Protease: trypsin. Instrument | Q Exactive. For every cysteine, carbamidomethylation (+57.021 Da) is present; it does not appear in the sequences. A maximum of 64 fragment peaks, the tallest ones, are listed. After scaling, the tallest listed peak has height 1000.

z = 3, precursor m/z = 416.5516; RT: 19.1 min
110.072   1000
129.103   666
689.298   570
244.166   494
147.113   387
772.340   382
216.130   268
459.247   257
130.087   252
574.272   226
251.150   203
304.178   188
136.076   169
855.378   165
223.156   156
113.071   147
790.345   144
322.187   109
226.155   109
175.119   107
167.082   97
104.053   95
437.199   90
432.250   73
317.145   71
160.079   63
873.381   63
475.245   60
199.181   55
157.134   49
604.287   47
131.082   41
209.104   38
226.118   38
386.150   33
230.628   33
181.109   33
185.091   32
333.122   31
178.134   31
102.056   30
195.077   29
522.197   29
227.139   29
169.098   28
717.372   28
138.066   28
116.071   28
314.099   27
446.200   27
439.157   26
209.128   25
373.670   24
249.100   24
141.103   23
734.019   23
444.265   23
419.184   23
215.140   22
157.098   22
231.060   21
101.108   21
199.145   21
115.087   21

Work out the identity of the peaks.
147.11 = y1; 244.17 = y2; 251.15 = b2; 322.19 = b3; 459.25 = b4; 574.27 = b5; 689.30 = b6; 790.35 = b7; 446.20 = b8^2; 129.10 = y1-H2O; 130.09 = y1-NH3; 226.16 = y2-H2O; 227.14 = y2-NH3; 304.18 = b3-H2O; 772.34 = b7-H2O; 873.38 = b8-H2O; 437.20 = b8-H2O^2; 223.16 = a2; 181.11 = internal AH-CO; 209.10 = internal AH; 215.14 = internal TI; 231.06 = internal DD; 439.16 = internal AHDD; 101.11 = immonium K; 110.07 = immonium H

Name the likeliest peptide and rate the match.
HLAHDDTTIPK
Estimated confidence: secure
Competing matches: nothing close

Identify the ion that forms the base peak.
The peak at m/z 110.072 belongs to immonium H, i.e. the immonium ion of histidine.

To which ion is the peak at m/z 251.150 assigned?
The peak at m/z 251.150 is assigned to b2, which represents the first 2 residues (HL), charge 1+.

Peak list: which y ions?
y1 and y2.

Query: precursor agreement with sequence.
That is an error of +1.9 ppm, since the calculated m/z is 416.5508.